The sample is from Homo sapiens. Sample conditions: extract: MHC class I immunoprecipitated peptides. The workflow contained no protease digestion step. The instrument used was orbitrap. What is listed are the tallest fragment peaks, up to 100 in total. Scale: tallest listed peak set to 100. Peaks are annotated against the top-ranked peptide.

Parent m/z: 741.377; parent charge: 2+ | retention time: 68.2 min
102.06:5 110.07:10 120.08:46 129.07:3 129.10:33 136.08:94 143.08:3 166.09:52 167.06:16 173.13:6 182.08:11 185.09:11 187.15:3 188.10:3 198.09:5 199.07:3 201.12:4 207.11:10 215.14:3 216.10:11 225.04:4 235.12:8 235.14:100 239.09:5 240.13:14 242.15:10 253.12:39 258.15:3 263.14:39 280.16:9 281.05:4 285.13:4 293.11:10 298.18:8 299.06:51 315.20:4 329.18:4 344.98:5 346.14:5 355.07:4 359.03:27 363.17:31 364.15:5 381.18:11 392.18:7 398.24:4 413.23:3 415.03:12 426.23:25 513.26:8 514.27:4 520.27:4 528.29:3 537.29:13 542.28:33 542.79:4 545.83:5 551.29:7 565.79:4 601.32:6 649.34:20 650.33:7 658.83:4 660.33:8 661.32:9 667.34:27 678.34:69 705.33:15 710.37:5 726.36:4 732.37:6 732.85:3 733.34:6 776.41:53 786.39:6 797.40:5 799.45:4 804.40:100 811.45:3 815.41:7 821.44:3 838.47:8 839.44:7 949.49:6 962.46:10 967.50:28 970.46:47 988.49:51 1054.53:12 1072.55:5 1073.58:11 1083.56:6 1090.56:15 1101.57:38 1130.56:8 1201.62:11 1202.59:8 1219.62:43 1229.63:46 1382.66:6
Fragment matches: y1 166.09, y2 253.12, y3 381.18, y6 678.34, y7 815.41, y8 962.46, y9 1090.56, y10 1219.62, y11 1382.66, b2 263.14, b3 392.18, b4 520.27, b5 667.34, b6 804.40, b8 988.49, b9 1101.57, b9^2+ 551.29, b10 1229.63, b11^2+ 658.83, y3-H2O 363.17, y3-NH3 364.15, y6-H2O 660.33, y6-NH3 661.32, y7-H2O 797.40, y9-H2O 1072.55, b5-H2O 649.34, b6-H2O 786.39, b9-H2O 1083.56, b9-H2O^2+ 542.28, a2 235.14, a6 776.41, a9 1073.58, precursor-H2O^2+ 732.37, precursor-NH3^2+ 732.85, int(SI-CO) 173.13, int(PS) 185.09, int(QS-CO) 188.10, int(QS-H2O) 198.09, int(SI) 201.12, int(QS) 216.10, int(HP) 235.12, int(EK-H2O) 240.13, int(IQ) 242.15, int(EK) 258.15, int(PSI-H2O) 280.16, int(FH) 285.13, int(YE) 293.11, int(PSI) 298.18, int(SIQ) 329.18, int(PSIQ) 426.23, int(PSIQS) 513.26, immonium E 102.06, immonium H 110.07, immonium F 120.08, immonium Y 136.08
Rank 1: VYEKFHPSIQSF, probability 0.99
Modifications: none; Formula: C71H100N16O19; Calculated mass: 1480.7351 Da; Bond coverage: 10 of 11; Protein match: Mitochondrial ubiquitin ligase activator of NFKB 1 (MUL1, Q969V5); Location: 155-166; Precursor neutral mass: 1480.739 Da; Order not fixed by the main ion series: P7-S8